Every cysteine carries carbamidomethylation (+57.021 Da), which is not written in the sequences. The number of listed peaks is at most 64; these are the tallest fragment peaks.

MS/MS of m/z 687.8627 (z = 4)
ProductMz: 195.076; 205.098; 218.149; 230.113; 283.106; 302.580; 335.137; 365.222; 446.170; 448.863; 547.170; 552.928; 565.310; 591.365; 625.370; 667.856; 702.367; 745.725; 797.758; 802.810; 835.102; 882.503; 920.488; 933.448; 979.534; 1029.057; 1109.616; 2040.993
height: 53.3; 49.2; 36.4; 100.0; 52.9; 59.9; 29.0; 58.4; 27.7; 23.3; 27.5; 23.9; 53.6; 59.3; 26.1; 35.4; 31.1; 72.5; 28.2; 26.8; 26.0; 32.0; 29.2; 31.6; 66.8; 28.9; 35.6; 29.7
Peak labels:
m/z 218.149: y2
m/z 230.113: b2
m/z 335.137: int GNY
m/z 365.222: y3
m/z 565.310: int PVRPD
m/z 625.370: y5
m/z 702.367: int PVRPDH
m/z 797.758: y22³⁺
m/z 882.503: y8
m/z 979.534: y18²⁺
Sequence: TQQGNYVPVRPDHFAGVSVALFFAK
How sure: fairly high
Not ruled out: n/a
PTMs: none
Elemental formula: C128H190N34O34
Calculated mass: 2747.4184 Da
Precursor mass error: +1.2 ppm
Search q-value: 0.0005
Neutral mass: 2747.422 Da
Stretches of unproven order: T1-Q2, G4-V7, P8-V17, S18-A20, L21-F22, A24-K25

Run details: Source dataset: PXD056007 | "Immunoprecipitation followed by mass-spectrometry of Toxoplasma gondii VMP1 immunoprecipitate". Origin (species): Toxoplasma gondii RH. Proteolysis: trypsin. Fragmentation was carried out by HCD, with Q Exactive HF as the instrument.